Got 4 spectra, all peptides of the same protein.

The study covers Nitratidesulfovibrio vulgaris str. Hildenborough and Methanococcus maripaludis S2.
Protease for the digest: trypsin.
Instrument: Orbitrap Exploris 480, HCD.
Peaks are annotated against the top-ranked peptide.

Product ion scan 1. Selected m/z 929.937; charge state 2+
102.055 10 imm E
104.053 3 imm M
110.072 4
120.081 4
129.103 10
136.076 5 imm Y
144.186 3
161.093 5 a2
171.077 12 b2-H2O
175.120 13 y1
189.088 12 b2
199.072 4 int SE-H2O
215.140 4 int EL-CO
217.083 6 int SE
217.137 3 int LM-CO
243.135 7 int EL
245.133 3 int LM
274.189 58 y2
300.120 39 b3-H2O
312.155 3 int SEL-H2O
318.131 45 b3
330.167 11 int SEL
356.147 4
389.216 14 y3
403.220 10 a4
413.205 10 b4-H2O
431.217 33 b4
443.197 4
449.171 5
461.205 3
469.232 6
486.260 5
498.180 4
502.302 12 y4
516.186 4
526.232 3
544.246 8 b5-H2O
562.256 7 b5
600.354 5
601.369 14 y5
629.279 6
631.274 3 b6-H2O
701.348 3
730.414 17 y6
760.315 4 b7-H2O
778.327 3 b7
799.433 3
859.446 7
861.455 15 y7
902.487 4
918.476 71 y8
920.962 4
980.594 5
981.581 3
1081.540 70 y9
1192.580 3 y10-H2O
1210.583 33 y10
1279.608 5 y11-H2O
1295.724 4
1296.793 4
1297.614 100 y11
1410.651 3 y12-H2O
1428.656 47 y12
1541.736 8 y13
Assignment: TSELMSEYGMEVIDVR
Probability: 0.99
Next best: none found

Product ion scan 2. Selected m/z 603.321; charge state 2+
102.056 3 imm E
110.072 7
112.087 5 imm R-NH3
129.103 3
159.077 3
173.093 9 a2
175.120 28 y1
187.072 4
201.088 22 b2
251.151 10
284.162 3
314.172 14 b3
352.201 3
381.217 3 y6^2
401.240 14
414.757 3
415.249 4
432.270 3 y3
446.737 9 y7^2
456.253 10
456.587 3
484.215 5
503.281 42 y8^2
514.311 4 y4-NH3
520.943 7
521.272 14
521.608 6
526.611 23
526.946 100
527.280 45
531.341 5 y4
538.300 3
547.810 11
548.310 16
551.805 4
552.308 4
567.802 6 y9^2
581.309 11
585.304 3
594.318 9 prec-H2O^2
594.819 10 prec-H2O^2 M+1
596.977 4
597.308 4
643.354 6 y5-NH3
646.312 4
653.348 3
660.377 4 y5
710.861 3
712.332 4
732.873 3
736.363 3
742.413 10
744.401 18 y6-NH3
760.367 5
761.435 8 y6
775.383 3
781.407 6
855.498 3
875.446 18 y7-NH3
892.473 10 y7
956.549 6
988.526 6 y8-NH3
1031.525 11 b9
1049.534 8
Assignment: AEIMTEVTRR
Probability: 0.99
Next best: none found
Another precursor seems to contribute: LHTLPVVENGK (2+), giving b2 251.151, b3 352.201, y7 742.413, y8 855.498, y9 956.549

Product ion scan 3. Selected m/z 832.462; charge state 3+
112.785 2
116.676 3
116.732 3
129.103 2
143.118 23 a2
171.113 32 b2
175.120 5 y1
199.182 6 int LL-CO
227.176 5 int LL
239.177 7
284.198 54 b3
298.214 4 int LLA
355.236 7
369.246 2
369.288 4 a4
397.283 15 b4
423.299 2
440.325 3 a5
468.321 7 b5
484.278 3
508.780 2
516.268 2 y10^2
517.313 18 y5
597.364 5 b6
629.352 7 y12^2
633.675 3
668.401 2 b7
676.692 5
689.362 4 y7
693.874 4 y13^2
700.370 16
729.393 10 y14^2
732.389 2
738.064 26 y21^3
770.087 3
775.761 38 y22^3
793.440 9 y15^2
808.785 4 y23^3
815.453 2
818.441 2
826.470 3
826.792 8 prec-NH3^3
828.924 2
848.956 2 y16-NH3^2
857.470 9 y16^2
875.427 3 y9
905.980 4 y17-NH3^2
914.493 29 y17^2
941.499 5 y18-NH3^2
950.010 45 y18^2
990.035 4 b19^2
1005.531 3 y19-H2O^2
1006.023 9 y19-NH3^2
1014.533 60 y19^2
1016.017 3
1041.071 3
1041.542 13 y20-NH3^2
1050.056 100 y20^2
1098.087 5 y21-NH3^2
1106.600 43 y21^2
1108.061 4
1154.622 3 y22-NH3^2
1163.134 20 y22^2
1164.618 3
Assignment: AVLLAEANQKAEIIRGEGDAVATR
Probability: 0.99
Next best: none found

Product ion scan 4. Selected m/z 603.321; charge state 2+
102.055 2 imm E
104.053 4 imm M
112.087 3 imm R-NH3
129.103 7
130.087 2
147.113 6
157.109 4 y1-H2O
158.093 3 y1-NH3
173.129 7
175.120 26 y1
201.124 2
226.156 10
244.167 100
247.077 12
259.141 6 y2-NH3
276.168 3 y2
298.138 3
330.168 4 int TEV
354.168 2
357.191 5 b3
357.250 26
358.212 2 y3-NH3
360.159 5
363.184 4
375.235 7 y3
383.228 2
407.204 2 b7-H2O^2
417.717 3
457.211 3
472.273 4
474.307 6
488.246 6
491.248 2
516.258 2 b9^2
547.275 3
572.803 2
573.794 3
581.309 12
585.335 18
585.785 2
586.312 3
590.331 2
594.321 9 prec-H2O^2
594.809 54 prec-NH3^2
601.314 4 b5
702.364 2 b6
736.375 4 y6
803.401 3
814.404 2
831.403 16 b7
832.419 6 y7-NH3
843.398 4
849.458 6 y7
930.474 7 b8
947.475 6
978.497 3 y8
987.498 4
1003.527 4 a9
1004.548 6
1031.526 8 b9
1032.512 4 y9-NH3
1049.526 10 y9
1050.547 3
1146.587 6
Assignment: RAEIMTEVTR
Probability: 0.99
Next best: none found

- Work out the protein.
  Protein HflC (DVU_0683, Q72E95, Nitratidesulfovibrio vulgaris).

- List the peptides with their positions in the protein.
  RAEIMTEVTR (139-148), AEIMTEVTRR (140-149), TSELMSEYGMEVIDVR (150-165), AVLLAEANQKAEIIRGEGDAVATR (214-237).

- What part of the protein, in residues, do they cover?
  A total of 51 of 283 residues (18%).